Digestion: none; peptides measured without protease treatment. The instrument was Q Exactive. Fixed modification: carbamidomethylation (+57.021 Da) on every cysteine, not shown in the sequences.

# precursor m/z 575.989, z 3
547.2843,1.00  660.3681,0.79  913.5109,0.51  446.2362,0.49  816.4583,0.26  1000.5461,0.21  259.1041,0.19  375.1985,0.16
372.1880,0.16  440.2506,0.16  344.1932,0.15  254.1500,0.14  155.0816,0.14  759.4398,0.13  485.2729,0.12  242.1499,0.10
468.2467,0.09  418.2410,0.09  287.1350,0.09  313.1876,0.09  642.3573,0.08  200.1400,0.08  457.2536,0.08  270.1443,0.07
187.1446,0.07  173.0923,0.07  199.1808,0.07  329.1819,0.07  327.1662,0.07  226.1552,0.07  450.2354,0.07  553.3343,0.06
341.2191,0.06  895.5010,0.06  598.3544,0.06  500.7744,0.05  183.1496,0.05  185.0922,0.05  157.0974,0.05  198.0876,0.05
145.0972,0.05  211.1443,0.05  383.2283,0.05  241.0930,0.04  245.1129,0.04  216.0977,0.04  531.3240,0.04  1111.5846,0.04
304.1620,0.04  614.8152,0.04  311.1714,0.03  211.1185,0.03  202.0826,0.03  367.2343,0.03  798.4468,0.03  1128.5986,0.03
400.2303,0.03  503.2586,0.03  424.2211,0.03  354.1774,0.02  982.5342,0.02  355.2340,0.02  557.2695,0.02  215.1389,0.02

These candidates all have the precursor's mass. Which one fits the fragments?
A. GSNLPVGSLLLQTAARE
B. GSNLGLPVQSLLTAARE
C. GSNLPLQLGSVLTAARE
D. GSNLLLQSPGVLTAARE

GSNLLLQSPGVLTAARE, labeled D. How many b and y ions does each candidate match? 6 for A, 7 for B, 8 for C and 15 for D.

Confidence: 99%
Marked peaks:
m/z 145.0972: internal TA-CO
m/z 155.0816: internal PG
m/z 157.0974: internal GV
m/z 173.0923: internal TA
m/z 185.0922: internal SP
m/z 187.1446: internal LT-CO
m/z 198.0876: internal QS-H2O
m/z 202.0826: internal SN
m/z 215.1389: internal LT
m/z 216.0977: internal QS
m/z 241.0930: b3-H2O
m/z 242.1499: internal LQ
m/z 254.1500: internal PGV
m/z 259.1041: b3
m/z 287.1350: y2-NH3
m/z 304.1620: y2
m/z 311.1714: internal LQS-H2O
m/z 329.1819: internal LQS
m/z 341.2191: internal NLL
m/z 344.1932: a4
m/z 354.1774: b4-H2O
m/z 355.2340: internal LLQ
m/z 367.2343: internal PGVL
m/z 372.1880: b4
m/z 375.1985: y3
m/z 400.2303: internal TAAR
m/z 446.2362: y4
m/z 468.2467: b5-NH3
m/z 485.2729: b5
m/z 500.7744: y10^2
m/z 547.2843: y5
m/z 598.3544: b6
m/z 642.3573: y6-H2O
m/z 660.3681: y6
m/z 759.4398: y7
m/z 798.4468: y8-H2O
m/z 816.4583: y8
m/z 895.5010: y9-H2O
m/z 913.5109: y9
m/z 982.5342: y10-H2O
m/z 1000.5461: y10
m/z 1111.5846: y11-NH3
m/z 1128.5986: y11